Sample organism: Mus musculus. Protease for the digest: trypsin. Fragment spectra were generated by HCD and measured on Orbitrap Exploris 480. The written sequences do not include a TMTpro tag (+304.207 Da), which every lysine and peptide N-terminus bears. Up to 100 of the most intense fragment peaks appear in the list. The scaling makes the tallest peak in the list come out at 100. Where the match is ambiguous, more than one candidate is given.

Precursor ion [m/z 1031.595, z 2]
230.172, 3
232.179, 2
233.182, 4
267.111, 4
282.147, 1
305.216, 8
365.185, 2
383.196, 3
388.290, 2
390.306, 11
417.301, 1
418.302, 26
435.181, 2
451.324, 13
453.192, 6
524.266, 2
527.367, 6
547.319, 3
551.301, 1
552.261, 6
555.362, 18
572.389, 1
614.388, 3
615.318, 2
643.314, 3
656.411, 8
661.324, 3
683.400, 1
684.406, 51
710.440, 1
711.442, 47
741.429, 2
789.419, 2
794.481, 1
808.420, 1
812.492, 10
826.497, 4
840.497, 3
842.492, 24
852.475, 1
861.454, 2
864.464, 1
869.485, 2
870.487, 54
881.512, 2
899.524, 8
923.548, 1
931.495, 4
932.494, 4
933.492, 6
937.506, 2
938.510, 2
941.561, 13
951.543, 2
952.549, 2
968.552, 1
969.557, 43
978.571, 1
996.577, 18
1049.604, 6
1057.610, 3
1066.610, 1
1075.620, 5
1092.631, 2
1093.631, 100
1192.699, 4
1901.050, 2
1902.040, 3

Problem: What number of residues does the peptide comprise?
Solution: It has 12 residues.

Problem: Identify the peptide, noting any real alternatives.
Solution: IHEWVPPSTPYK
P(correct): 99%

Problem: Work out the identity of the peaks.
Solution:
y7	1093.631
b4	870.487
b3	684.406
y3	711.442
b5	969.557
b1	418.302
a4	842.492
y6	996.577
b2	555.362
y1	451.324
a5	941.561
a1	390.306
y4	812.492
a3	656.411
y5	899.524
intact tag	305.216
int. HEW	453.192
a2	527.367
int. HEWV	552.261
y7-H2O	1075.620
y8	1192.699
int. HE	267.111
int. PPST	383.196
y7²⁺	547.319
int. PPSTPY	643.314
y2	614.388
int. HEW-H2O	435.181
y5-H2O	881.512
b5-H2O	951.543
y4-H2O	794.481
b6	1066.610
int. PPS	282.147
b4-H2O	852.475
y6-H2O	978.571

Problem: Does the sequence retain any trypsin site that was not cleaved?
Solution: Zero missed sites.

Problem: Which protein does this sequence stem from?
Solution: NADH dehydrogenase [ubiquinone] 1 alpha subcomplex subunit 12 (Ndufa12, Q7TMF3), residues 134 to 145.

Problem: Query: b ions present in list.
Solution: b1, b2, b3, b4, b5 and b6.